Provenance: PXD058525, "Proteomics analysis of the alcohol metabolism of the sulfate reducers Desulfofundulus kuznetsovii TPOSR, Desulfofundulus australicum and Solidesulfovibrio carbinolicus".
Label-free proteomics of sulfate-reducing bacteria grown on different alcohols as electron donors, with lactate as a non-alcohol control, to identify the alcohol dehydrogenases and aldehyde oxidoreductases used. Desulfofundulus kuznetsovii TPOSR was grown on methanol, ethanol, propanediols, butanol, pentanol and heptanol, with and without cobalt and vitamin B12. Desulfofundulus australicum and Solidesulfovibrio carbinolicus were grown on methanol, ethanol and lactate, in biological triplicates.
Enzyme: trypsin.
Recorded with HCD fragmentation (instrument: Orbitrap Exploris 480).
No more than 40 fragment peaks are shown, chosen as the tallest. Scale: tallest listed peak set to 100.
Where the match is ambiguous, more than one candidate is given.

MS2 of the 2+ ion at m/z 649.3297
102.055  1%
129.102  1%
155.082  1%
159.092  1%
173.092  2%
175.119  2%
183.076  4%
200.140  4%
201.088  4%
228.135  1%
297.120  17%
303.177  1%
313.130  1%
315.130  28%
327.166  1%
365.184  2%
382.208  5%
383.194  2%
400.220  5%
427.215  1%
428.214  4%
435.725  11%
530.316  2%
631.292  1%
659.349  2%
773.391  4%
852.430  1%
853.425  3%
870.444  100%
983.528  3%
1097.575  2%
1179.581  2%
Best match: EANIPNENIQR
Estimated probability: 99%
Modified residues: none; Elemental formula: C53H88N18O20
Identified fragments: {"y_7": 870.44, "b_3": 315.13, "b_3-H2O": 297.12, "y_7++": 435.73, "a_4": 400.22, "int NI-CO": 200.14, "b_2-H2O": 183.08, "y_6": 773.39, "b_2": 201.09, "b_4": 428.21, "y_8": 983.53, "y_7-NH3": 853.43, "y_9": 1097.58, "y_5": 659.35, "y_1": 175.12, "a_2": 173.09, "a_1": 102.06, "y_7-NH3++": 427.22, "y_2": 303.18, "int NI": 228.14, "y_7-H2O": 852.43}